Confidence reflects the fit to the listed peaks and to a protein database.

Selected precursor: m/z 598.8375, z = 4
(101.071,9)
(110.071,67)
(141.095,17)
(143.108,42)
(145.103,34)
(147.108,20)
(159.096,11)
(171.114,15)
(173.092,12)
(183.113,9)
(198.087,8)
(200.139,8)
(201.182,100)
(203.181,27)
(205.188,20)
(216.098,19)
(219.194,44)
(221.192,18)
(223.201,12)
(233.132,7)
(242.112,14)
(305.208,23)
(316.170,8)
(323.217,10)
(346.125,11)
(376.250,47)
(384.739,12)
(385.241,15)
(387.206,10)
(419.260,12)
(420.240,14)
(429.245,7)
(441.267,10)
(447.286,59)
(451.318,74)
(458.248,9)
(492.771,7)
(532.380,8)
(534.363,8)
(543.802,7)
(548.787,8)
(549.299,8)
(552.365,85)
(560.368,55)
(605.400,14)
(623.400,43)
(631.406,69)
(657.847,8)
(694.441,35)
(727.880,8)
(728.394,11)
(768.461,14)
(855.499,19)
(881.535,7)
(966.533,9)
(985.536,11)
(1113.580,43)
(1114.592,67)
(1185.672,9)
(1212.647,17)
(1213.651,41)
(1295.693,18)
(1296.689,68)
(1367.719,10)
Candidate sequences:
1) (+304.21)-AALAHSEEVTASQVAATK(+304.21) (0.99)
Calculated monoisotopic mass: 2391.3219 Da; Share of listed intensity explained: 50%; Cleavages seen: 13 of 17; Organism: Homo sapiens; Order not fixed by the main ion series: T10-V14
Assignments: 451.318 = y1, 552.365 = y2, 623.400 = y3, 694.441 = y4, 376.250 = b1, 447.286 = b2, 560.368 = b3, 631.406 = b4, 768.461 = b5, 384.739 = b5^2+, 855.499 = b6, 492.771 = b7^2+, 1113.580 = b8, 1212.647 = b9, 605.400 = y3-H2O, 966.533 = b7-H2O, 1295.693 = b10-H2O, 532.380 = a3, 171.114 = int. VA, 173.092 = int. TA, 198.087 = int. SQ-H2O, 216.098 = int. SQ, 346.125 = int. SEE, 101.071 = imm Q, 110.071 = imm H

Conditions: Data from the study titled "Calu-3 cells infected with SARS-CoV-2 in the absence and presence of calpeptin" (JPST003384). Source species: Homo sapiens. For digestion, trypsin was used. Data acquired on TripleTOF 5600.